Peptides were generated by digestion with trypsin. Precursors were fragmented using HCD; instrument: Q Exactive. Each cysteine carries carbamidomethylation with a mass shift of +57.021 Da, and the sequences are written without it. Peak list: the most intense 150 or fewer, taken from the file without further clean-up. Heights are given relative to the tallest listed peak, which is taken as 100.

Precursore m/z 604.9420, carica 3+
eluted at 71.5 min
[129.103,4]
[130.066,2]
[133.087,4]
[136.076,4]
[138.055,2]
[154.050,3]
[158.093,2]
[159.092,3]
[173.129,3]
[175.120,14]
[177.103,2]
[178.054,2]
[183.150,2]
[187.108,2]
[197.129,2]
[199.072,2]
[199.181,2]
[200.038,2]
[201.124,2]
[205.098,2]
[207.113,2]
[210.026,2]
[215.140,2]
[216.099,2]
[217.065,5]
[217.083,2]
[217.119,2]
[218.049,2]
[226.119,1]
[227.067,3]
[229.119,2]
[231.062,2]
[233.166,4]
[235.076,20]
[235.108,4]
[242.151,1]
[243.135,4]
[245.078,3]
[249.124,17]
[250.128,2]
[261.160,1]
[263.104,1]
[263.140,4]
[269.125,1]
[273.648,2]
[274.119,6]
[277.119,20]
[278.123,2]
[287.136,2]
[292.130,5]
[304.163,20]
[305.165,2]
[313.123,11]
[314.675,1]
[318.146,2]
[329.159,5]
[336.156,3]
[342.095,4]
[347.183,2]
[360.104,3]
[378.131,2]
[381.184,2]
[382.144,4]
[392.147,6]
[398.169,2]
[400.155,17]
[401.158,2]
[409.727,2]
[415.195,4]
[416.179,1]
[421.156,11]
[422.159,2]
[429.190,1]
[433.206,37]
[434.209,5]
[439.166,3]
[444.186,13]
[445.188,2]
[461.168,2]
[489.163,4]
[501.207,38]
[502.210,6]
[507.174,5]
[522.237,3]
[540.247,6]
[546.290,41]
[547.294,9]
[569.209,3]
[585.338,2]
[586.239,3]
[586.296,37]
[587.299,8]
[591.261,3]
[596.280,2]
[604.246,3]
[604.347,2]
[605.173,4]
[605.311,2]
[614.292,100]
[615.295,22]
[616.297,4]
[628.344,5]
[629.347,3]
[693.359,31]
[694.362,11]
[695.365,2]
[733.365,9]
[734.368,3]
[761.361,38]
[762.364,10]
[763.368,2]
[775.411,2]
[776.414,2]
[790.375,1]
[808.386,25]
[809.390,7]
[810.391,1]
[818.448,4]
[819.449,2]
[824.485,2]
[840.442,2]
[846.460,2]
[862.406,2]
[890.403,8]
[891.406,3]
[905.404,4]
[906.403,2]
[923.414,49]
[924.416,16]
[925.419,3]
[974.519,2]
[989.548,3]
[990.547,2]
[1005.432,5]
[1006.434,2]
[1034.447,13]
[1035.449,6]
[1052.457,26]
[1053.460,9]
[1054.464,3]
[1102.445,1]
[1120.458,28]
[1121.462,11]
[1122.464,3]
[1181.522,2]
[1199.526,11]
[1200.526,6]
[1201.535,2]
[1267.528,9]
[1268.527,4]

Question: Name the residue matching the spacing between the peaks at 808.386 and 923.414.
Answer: The spacing of 115.028 matches aspartate (D), whose residue mass is 115.027.

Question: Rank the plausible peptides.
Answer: RGDDGIFEDDFIEER (prob. 99%)

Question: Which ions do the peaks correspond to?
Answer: 158.093 y_1-NH3 | 175.120 y_1 | 215.140 internal-IE-CO | 217.083 internal-ED-CO | 227.067 internal-ED-H2O | 231.062 internal-DD | 233.166 internal-IF-CO | 235.108 internal-DF-CO | 243.135 internal-IE | 245.078 internal-ED | 249.124 internal-FE-CO | 250.128 internal-FE-CO M+1 | 261.160 internal-IF | 263.104 internal-DF | 273.648 y_4++ | 277.119 internal-FE | 278.123 internal-FE M+1 | 287.136 y_2-NH3 | 304.163 y_2 | 305.165 y_2 M+1 | 329.159 b_3 | 342.095 internal-EDD-H2O | 347.183 y_5++ | 360.104 internal-EDD | 378.131 internal-DDF | 381.184 b_7++ | 392.147 internal-FED | 415.195 y_3-H2O | 416.179 y_3-NH3 | 433.206 y_3 | 434.209 y_3 M+1 | 444.186 b_4 | 445.188 b_4 M+1 | 501.207 b_5 | 502.210 b_5 M+1 | 507.174 internal-FEDD | 546.290 y_4 | 547.294 y_4 M+1 | 586.296 a_6 | 587.299 a_6 M+1 | 591.261 y_9-H2O++ | 596.280 b_6-H2O | 614.292 b_6 | 615.295 b_6 M+1 | 616.297 b_6 M+2 | 693.359 y_5 | 694.362 y_5 M+1 | 695.365 y_5 M+2 | 733.365 a_7 | 734.368 a_7 M+1 | 761.361 b_7 | 762.364 b_7 M+1 | 763.368 b_7 M+2 | 790.375 y_6-H2O | 808.386 y_6 | 809.390 y_6 M+1 | 810.391 y_6 M+2 | 862.406 a_8 | 890.403 b_8 | 891.406 b_8 M+1 | 905.404 y_7-H2O | 906.403 y_7-H2O M+1 | 923.414 y_7 | 924.416 y_7 M+1 | 925.419 y_7 M+2 | 1005.432 b_9 | 1006.434 b_9 M+1 | 1034.447 y_8-H2O | 1035.449 y_8-H2O M+1 | 1052.457 y_8 | 1053.460 y_8 M+1 | 1054.464 y_8 M+2 | 1102.445 b_10-H2O | 1120.458 b_10 | 1121.462 b_10 M+1 | 1122.464 b_10 M+2 | 1181.522 y_9-H2O | 1199.526 y_9 | 1200.526 y_9 M+1 | 1201.535 y_9 M+2 | 1267.528 b_11 | 1268.527 b_11 M+1